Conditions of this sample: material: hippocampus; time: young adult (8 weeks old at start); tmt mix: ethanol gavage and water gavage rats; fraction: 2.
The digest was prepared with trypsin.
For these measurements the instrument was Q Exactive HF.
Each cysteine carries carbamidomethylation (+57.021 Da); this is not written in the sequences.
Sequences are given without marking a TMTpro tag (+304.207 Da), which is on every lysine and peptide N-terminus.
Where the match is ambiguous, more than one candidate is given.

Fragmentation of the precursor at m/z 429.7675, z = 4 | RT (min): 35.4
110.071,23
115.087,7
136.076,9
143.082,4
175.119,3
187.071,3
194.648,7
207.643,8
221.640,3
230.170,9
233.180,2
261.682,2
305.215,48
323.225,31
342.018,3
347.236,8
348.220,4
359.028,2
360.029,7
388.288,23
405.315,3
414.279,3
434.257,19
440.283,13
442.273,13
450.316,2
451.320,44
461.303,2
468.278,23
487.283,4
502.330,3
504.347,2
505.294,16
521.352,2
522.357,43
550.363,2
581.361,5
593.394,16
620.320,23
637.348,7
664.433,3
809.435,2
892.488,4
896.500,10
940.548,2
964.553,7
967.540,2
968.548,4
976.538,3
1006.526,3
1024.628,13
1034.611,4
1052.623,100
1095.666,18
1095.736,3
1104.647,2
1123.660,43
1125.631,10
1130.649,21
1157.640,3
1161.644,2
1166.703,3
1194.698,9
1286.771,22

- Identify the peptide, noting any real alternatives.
  EADKAAAK - 0.99

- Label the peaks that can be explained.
  1052.623 b4; 305.215 tag ion; 451.320 y1; 522.357 y2; 1123.660 b5; 620.320 b3; 434.257 b1; 1095.666 a5; 505.294 b2; 593.394 y3; 1024.628 a4; 1194.698 b6; 115.087 internal AA-CO; 143.082 internal AA; 1034.611 b4-H2O; 487.283 b2-H2O; 187.071 internal AD; 664.433 y4; 1166.703 a6; 261.682 y2^2; 504.347 y2-H2O